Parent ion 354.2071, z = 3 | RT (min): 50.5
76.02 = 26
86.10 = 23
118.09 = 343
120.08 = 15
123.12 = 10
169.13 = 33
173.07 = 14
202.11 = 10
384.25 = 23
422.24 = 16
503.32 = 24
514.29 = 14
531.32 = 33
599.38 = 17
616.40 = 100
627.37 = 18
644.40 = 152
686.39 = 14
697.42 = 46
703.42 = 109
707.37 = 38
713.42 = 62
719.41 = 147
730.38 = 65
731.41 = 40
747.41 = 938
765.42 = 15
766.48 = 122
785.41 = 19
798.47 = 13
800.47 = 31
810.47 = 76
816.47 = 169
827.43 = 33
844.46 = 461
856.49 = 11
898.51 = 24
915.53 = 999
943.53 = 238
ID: RARFICPVV
Chance of being right: 99%
Formula: C48H81N15O10S
Intensity explained: 84%
Backbone bonds with an ion: 6 of 8
Observed mass: 1059.599 Da
Residues the ladder does not order: R1-R3
Interpreted peaks: {"a8": 915.53, "b6": 747.41, "b7": 844.46, "y1": 118.09, "b8": 943.53, "a7": 816.47, "b5": 644.40, "a6": 719.41, "a5": 616.40, "b6-NH3": 730.38, "b4": 531.32, "b7-NH3": 827.43, "a4": 503.32, "b3": 384.25, "imm. L/I": 86.10, "b5-NH3": 627.37, "imm. F": 120.08, "b4-NH3": 514.29}

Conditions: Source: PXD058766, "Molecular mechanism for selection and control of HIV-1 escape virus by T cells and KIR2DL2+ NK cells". The study covers Homo sapiens and Human immunodeficiency virus 1. Experimental condition: strain: CD4.221-C*12:02; material: B lymphoblastoid cells; treatment: HIV-1 NL4-3 PolV472A infection; genotype: virus Pol V472A mutant; time: 3 days post infection; extract: HLA class I peptides (W6/32 immunoprecipitation); fraction: even fraction pool. Enzyme field: none; sample not digested. What were the spectra measured on? Q Exactive HF.